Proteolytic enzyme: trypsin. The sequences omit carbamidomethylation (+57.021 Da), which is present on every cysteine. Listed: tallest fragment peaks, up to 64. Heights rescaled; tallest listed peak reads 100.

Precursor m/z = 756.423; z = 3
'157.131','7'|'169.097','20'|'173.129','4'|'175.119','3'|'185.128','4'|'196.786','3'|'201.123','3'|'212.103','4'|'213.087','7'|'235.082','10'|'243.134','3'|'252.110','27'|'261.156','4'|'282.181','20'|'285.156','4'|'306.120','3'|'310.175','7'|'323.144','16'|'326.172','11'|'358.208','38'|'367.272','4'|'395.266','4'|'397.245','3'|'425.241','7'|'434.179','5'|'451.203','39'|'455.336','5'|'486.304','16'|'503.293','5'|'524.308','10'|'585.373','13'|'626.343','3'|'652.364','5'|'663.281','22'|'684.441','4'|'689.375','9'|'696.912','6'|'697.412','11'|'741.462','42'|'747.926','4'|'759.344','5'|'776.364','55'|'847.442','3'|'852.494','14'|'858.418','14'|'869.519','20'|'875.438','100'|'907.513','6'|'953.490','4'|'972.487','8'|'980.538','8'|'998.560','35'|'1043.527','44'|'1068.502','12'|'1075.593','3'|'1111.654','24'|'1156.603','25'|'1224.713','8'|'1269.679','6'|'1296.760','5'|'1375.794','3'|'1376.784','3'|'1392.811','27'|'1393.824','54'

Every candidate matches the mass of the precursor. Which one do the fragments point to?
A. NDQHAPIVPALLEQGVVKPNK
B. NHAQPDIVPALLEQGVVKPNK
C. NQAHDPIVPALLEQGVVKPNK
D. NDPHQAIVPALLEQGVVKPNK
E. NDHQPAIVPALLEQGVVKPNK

It's B: NHAQPDIVPALLEQGVVKPNK.

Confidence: very strong, 99%
Fragment ions:
875.438: b8
776.364: b7
1043.527: b10
741.462: y7
451.203: b4
358.208: y3
998.560: y9
252.110: b2
1392.811: y13
1156.603: b11
1111.654: y10
663.281: b6
869.519: y8
169.097: internal PA
282.181: internal PAL
323.144: b3
486.304: y4
858.418: b8-NH3
852.494: y8-NH3
585.373: y5
326.172: internal PDI
524.308: internal PALLE
235.082: b2-NH3
1224.713: y11
972.487: b9
980.538: y9-H2O
425.241: internal PDIV
213.087: internal PD
1269.679: b12
696.912: y13^2
434.179: b4-NH3
652.364: internal PALLEQ
759.344: b7-NH3
684.441: y6
285.156: internal QGV
212.103: internal PN
261.156: y2
395.266: internal PALL
185.128: internal AL
847.442: a8
306.120: b3-NH3
243.134: internal LE
626.343: b12-H2O^2
1375.794: y13-NH3